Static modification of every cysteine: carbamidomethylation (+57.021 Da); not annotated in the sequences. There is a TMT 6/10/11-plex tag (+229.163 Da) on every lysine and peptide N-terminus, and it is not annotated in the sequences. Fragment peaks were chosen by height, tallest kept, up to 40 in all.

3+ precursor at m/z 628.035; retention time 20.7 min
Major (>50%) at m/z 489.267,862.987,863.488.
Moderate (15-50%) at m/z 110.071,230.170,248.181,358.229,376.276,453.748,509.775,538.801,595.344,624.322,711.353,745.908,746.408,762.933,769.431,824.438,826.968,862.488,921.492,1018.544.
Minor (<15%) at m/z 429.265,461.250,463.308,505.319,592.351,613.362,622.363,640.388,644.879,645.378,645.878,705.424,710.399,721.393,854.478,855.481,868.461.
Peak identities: 376.276 (y1+ +K); 463.308 (y2+ +S); 592.351 (y3+ +E); 721.393 (y4+ +E); 868.461 (y5+ +F); 613.362 (y6++ +K); 762.933 (y9++ +AVE); 358.229 (b1+ +Q); 429.265 (b2+ +A); 645.878 (b7++); 710.399 (b8++ +E); 622.363 (precursor-NH3+++); 230.170 (cleaved tag)
Peptide call: QAVEKFEESK
Reliability: very strong, 99%
PTMs: only the fixed ones
Molecular formula: C76[13C]12H143N16[15N]3O25
Theoretical neutral mass: 1881.0816 Da
Explained intensity: 20%
Bonds covered: 8 of 9
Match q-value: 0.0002
Observed mass: 1881.083 Da
Residues the ladder does not order: V3-E4

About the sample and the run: The sample was prepared from Homo sapiens. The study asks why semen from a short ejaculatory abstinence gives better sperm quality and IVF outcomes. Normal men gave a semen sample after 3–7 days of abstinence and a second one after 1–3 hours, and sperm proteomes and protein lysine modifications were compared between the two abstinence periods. Sample conditions: material: sperm from semen; clinical group: normal. Protein digestion was performed with trypsin. The peptide ions were fragmented by HCD; the mass spectrometer was Orbitrap Fusion.